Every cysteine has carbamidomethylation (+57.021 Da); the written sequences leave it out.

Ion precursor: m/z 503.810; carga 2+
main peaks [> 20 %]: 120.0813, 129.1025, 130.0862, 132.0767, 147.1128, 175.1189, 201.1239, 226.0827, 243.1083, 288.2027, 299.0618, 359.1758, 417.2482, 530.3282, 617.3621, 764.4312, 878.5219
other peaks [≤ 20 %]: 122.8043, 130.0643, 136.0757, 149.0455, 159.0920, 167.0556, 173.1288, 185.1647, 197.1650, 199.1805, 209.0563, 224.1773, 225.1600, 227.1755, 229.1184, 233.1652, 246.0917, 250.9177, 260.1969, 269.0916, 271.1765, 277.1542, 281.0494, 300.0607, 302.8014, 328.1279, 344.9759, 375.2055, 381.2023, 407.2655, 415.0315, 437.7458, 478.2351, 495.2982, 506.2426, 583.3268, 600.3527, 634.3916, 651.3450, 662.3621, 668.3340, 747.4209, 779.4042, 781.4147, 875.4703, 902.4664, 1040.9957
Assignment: KLMNIFLK, confident, 99%
PTMs: none
Elemental formula: C48H83N11O10S
Monoisotopic mass: 1005.6045 Da
Intensity explained: 36%
Backbone bonds with an ion: 5 of 7
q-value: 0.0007
Species: Homo sapiens
Residues the ladder does not order: L2-M3, N4-I5
Assigned peaks: y1 = 147.11; y2 = 260.20; y3 = 407.27; y5 = 634.39; y7 = 878.52; b5 = 600.35; b6 = 747.42; y1-H2O = 129.10; y1-NH3 = 130.09; y5-NH3 = 617.36; b2-H2O = 224.18; b2-NH3 = 225.16; b5-NH3 = 583.33; precursor-NH3²⁺ = 495.30; int. LMN = 359.18; int. NIF = 375.21; int. MNIF = 506.24; Imm-F = 120.08

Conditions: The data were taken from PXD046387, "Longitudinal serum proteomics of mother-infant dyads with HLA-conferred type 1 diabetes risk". The sample is from Homo sapiens. Serum diluted in 8 M urea, reduced (DTT), alkylated (IAA), trypsin digested, SepPak desalted; 500 ng on EASY-nLC 1200 with 40 cm C18 column, Q Exactive HF, data-dependent top-15 HCD. Experimental condition: material: serum; clinical group: HLA-conferred type 1 diabetes risk; time: time of delivery. The proteins had been digested by trypsin. Recorded with HCD fragmentation (instrument: Q Exactive HF).